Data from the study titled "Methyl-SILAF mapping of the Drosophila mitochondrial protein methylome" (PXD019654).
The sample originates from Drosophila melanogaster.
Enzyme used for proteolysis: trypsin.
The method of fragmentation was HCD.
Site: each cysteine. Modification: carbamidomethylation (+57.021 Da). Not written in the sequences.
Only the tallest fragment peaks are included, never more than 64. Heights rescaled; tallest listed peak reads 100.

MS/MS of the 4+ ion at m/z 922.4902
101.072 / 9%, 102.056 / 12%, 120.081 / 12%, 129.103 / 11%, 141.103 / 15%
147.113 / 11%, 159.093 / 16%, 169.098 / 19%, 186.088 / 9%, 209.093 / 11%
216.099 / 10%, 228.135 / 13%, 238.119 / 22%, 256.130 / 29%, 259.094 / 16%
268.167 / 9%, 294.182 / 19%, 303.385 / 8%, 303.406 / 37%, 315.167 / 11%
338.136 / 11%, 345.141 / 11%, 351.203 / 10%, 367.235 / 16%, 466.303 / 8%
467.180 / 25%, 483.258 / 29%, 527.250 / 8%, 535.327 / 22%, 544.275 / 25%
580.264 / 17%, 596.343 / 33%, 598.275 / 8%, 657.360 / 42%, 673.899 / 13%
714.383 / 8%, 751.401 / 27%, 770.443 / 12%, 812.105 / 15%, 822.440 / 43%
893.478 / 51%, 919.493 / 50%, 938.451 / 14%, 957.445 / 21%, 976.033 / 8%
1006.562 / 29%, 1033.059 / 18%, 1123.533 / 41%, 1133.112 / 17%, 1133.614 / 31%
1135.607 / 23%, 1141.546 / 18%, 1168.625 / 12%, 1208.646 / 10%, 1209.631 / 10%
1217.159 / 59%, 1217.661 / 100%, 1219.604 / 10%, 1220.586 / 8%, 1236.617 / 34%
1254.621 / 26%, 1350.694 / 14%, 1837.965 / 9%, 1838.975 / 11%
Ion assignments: no assignments
ID: none found